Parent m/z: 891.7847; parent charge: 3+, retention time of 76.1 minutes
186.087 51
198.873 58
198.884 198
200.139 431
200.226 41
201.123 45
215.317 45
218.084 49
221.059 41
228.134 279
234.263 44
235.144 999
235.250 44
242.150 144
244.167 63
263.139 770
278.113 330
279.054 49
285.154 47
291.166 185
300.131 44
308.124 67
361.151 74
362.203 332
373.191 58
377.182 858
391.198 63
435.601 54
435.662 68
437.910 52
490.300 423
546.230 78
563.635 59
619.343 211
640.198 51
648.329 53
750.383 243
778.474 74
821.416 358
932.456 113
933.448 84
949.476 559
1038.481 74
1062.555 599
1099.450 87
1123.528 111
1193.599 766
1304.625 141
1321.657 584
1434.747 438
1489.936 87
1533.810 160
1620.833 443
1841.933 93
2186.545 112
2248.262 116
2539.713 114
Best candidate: VYNLGTGQGYSVLQMIQAMEKASGK (confident, 99%)
Modifications: none
Elemental formula: C116H189N31O37S2
Calculated monoisotopic mass: 2672.3302 Da
Explained intensity: 82%
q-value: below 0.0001
From protein: UDP-glucose 4-epimerase (G4VEM1)
Location: 264-288
Protein's organism: Schistosoma mansoni
What each peak is:
mz,ion
186.087,int GQ
200.139,int KA
228.134,int NL
235.144,a2
242.150,int LQ
263.139,b2
278.113,int YN
285.154,int NLG
291.166,y3
308.124,int GYS
362.203,y4
373.191,int LQM
377.182,b3
391.198,int YNL
490.300,y5
619.343,y6
648.329,b6
750.383,y7
821.416,y8
932.456,y9-NH3
949.476,y9
1062.555,y10
1193.599,y11
1304.625,y12-NH3
1321.657,y12
1434.747,y13
1533.810,y14
1620.833,y15

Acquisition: Sample species: Schistosoma mansoni. Recorded for this sample: material: esophageal fragment; time: adult, 45 days after mouse infection. Proteins were proteolysed with trypsin.